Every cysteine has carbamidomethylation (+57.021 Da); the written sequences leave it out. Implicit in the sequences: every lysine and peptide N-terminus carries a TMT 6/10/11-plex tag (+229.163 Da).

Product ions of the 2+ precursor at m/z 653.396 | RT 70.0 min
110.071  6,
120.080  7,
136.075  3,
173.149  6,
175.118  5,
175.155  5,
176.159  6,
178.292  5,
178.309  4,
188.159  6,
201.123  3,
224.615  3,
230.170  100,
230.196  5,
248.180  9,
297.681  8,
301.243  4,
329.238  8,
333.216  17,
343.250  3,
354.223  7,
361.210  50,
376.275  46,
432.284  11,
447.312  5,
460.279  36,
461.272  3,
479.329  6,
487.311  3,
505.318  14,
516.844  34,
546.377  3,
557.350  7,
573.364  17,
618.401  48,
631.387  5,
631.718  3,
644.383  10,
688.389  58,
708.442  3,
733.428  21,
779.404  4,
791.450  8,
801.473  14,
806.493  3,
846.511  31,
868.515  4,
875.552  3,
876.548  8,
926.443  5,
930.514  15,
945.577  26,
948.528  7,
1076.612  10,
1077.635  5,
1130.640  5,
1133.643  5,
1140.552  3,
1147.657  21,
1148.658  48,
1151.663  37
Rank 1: MVLDLEK, moderate, 65% or MVIDLEK, very low, 30%
These differ only by I and L, which have the same mass.
Peak assignments for the first candidate: {"y1+ +K": 376.275, "y2+ +E": 505.318, "y3+ +L": 618.401, "y4+ +D": 733.428, "y5+ +L": 846.511, "y6+ +V": 945.577, "b1+ +M": 361.210, "b2+ +V": 460.279, "b3+ +L": 573.364, "b4+ +D": 688.389, "b5+ +L": 801.473, "b6+ +E": 930.514, "y2-H2O+": 487.311, "a1+": 333.216, "a2+": 432.284, "intact tag": 230.170}

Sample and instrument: Species listed for the study: Homo sapiens and Mus musculus. The sample: method: TMT isobaric labelling, high pH reversed-phase fractionation, nanoLC-MS/MS DDA; fraction: fraction 3. Proteins were proteolysed with trypsin. Fragmentation = HCD.